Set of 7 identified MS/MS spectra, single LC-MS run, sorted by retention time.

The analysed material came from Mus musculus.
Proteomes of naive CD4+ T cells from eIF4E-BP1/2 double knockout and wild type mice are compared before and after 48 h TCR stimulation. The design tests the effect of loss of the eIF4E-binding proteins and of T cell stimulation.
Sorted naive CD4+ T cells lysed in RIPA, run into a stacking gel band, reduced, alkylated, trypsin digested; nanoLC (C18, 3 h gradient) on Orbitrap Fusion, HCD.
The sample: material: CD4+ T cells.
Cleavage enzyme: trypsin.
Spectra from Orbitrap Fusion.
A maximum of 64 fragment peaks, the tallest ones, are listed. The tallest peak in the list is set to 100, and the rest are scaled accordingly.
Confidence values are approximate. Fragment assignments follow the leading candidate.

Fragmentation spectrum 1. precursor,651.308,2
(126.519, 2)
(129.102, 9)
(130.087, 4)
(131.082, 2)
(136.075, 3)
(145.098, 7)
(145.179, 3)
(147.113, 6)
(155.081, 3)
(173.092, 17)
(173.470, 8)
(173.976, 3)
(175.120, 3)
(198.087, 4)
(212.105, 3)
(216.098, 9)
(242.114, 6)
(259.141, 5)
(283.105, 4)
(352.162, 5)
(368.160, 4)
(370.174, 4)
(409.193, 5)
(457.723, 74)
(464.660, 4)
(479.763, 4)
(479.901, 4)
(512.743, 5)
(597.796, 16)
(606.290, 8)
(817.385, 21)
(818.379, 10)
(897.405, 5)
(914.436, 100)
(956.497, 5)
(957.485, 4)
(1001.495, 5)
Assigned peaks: y1 +R 175.120; y6 606.290; y8 +PN 817.385; y8^2 409.193; y9 +P 914.436; y9^2 457.723; b2 +AT 173.092; y7-17^2 352.162; y9-17 897.405; y10-18^2 512.743; b2-18 155.081; b3-18 242.114; b4-18 370.174; a2 145.098; internal-SQ-18 198.087; internal-PN 212.105; internal-SQ 216.098
Best candidate: ATSQPPNSSEAGR
P(correct): 0.90
Close rivals: none in contention
Bond coverage: 5 of 12
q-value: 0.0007
Organism: Mus musculus

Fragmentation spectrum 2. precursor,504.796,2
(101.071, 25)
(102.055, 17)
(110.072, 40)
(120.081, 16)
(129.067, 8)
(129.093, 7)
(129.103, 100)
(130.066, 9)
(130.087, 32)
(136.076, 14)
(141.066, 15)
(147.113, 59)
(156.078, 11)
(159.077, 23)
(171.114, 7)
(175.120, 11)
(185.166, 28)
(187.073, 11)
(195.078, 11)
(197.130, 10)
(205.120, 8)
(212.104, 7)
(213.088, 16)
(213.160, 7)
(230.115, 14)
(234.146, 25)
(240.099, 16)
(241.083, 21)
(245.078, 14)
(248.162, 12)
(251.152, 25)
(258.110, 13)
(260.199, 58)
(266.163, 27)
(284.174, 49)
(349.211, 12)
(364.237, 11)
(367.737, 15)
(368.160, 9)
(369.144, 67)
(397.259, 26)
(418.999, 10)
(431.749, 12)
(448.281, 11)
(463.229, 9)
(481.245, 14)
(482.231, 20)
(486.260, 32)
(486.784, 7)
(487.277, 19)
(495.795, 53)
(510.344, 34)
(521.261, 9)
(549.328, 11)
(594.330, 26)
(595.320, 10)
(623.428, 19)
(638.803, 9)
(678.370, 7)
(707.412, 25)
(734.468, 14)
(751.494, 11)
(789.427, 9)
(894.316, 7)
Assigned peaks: y1 +K 147.113; y2 +H 284.174; y3 +L 397.259; y4 +L 510.344; y5 +L 623.428; y6 +Q 751.494; b2 +QE 258.110; b7^2 431.749; y1-18 129.103; y1-17 130.087; y2-18 266.163; y6-17 734.468; y6-17^2 367.737; b2-18 240.099; b2-17 241.083; b3-18 368.160; b3-17 369.144; b4-18 481.245; b4-17 482.231; b5-18 594.330; b5-17 595.320; b6-18 707.412; a1 101.071; a2 230.115; precursor-18^2 495.795; internal-LH 251.152; internal-LLH 364.237; E immonium 102.055; H immonium 110.072
Best candidate: QEQLLLHK
P(correct): 0.99
Close rivals: none in contention
Bond coverage: 6 of 7
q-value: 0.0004
Organism: Mus musculus
Likely also present: GEFKDEEETVTTK/3 at m/z 504.91, with b2 187.073; y2 248.162; y3 349.211; y4 448.281; y5 549.328; y6 678.370

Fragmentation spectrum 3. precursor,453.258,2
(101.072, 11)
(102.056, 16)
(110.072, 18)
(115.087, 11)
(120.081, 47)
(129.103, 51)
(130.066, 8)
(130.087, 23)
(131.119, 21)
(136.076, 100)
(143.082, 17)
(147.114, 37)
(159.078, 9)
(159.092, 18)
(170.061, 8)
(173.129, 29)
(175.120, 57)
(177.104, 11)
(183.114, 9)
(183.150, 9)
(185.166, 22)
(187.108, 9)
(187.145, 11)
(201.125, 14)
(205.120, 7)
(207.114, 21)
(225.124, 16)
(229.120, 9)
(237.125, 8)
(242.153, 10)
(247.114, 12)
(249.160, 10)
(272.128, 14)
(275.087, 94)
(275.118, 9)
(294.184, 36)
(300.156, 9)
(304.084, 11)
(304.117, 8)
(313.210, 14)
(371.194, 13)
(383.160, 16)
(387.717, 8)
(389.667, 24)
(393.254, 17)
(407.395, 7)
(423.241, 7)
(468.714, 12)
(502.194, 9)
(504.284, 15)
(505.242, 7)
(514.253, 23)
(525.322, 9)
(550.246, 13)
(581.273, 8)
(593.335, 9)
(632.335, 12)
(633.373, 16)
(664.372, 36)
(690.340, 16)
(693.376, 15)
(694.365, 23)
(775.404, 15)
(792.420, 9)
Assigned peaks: y1 +K 147.114; y2 +F 294.184; y3 +V 393.254; y5 +AE 593.335; y6 +A 664.372; b2 +LQ 242.153; y1-18 129.103; y1-17 130.087; y4-18 504.284; y7-17 775.404; y7-18^2 387.717; b2-17 225.124; internal-AAE 272.128; internal-AEV 300.156; internal-AAEV 371.194; Q immonium 101.072; E immonium 102.056; F immonium 120.081
Best candidate: LQAAEVFK
P(correct): 0.99
Close rivals: none in contention
Bond coverage: 5 of 7
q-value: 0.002
Organism: Mus musculus

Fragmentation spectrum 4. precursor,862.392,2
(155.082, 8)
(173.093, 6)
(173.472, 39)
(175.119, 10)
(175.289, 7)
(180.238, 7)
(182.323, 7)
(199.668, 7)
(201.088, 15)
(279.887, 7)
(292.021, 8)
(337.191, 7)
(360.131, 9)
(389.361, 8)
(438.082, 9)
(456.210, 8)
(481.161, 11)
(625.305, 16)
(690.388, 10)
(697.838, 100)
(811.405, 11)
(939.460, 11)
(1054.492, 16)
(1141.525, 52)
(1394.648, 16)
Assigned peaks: y1 +R 175.119; y5 625.305; y7 +SV 811.405; y8 +Q 939.460; y9 +D 1054.492; y10 +S 1141.525; y13 +PGV 1394.648; y13^2 697.838; b2 +AE 201.088; a2 173.093; internal-PG 155.082; internal-PGVSD 456.210
Best candidate: AEEPGVSDQSVFSSER
P(correct): 0.99
Close rivals: none in contention
Bond coverage: 8 of 15
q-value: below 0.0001
Organism: Mus musculus

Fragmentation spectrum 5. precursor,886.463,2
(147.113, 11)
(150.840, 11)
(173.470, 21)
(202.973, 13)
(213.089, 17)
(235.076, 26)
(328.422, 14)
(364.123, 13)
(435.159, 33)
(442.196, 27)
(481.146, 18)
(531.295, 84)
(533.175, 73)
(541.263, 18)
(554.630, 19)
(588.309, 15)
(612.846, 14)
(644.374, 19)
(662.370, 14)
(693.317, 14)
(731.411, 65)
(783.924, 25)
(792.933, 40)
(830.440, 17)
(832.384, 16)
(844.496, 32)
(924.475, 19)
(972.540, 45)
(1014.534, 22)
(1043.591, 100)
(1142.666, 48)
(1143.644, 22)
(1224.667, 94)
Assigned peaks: y5 531.295; y6 +L 644.374; y7 +S 731.411; y8 +L 844.496; y9 +Q 972.540; y10 +A 1043.591; y11 +V 1142.666; y15-17^2 783.924; internal-PD 213.089; internal-PDTQ 442.196; internal-PDTQV 541.263
Best candidate: STPDTQVAQLSLPTASR
P(correct): 0.90
Close rivals: none in contention
Bond coverage: 7 of 16
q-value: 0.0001

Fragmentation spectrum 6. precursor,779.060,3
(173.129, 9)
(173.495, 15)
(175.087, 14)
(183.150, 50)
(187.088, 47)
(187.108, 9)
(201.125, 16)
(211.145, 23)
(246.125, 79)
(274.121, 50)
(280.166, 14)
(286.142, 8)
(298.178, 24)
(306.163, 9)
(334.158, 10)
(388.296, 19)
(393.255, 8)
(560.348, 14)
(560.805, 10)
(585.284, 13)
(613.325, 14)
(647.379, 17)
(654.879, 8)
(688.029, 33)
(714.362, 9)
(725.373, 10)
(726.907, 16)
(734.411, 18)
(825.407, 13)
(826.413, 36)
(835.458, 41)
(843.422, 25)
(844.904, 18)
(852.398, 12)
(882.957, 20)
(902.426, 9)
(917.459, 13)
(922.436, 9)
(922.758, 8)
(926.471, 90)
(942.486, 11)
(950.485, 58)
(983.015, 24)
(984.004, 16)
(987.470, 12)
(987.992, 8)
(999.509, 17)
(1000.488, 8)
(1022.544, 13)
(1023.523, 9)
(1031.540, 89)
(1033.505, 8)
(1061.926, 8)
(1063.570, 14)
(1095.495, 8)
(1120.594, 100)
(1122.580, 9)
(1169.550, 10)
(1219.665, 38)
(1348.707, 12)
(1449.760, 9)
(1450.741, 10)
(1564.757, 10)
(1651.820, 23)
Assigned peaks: y3 +LKK 388.296; y5 +GD 560.348; y6 +S 647.379; y7 +S 734.411; y8 +T 835.458; y9 +D 950.485; y10 +L 1063.570; y11 +G 1120.594; y11^2 560.805; y12 +V 1219.665; y13 +E 1348.707; y14 +T 1449.760; y16 +SD 1651.820; y16^2 826.413; y17^2 +I 882.957; y18^2 +S 926.471; y19^2 +I 983.015; y20^2 +P 1031.540; y20^3 688.029; b2 +SW 274.121; y18-18^2 917.459; y20-18^2 1022.544; a2 246.125; internal-IS-28 173.129; internal-PI-28 183.150; internal-IS 201.125; internal-PI 211.145; internal-PIS-18 280.166; internal-EVG 286.142; internal-PIS 298.178; internal-PISISD 613.325
Best candidate: SWPISISDTEVGLDTSSGDLKK
P(correct): 0.99
Close rivals: none in contention
Bond coverage: 16 of 21
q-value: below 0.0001
Organism: Mus musculus

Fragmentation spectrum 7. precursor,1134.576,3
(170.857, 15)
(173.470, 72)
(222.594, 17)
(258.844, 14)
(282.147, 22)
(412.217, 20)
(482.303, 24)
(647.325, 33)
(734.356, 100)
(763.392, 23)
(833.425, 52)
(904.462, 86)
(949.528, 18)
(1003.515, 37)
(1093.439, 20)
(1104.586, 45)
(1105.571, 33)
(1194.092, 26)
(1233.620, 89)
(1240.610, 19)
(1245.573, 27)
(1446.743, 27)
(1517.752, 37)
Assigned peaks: y5 647.325; y6 +S 734.356; y7 +V 833.425; y8 +A 904.462; y9 +V 1003.515; y10 +T 1104.586; y11 +E 1233.620; y13 +NV 1446.743; y14 +A 1517.752
Best candidate: LKPPFPADVGVFGC[+58.0055]PTTVANVETVAVSPTIC[+58.0055]R
P(correct): 0.90
Close rivals: none in contention
Bond coverage: 9 of 31
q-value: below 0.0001
Organism: Mus musculus